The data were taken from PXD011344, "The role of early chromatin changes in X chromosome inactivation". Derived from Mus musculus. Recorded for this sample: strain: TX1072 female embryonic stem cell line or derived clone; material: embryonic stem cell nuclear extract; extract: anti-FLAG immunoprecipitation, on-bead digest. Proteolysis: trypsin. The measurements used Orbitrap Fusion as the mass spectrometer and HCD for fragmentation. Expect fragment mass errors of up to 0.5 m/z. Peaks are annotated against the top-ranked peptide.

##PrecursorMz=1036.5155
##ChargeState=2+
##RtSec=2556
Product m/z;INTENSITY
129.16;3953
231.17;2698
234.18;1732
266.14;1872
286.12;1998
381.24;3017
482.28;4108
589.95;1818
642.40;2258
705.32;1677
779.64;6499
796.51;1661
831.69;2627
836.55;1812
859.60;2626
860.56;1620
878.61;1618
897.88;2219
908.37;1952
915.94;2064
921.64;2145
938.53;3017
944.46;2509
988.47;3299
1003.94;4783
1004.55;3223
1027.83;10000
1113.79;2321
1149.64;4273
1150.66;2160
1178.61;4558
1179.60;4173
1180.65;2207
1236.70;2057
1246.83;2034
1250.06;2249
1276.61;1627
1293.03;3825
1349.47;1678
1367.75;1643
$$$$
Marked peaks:
129.16 → y1-H2O
234.18 → y2
381.24 → y3
482.28 → y4
796.51 → y7
915.94 → y17²⁺
921.64 → y9-NH3
938.53 → y9
1027.83 → precursor-H2O²⁺
1276.61 → b12
Suggested sequence: KLSIGQYDNDAASQVTFSK, probability 90%
Modifications: none | Cleavages seen: 6 of 18 | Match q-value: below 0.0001 | Taxon: Mus musculus | Order not fixed by the main ion series: K1-L2, S3-D10, S13-V15, S18-K19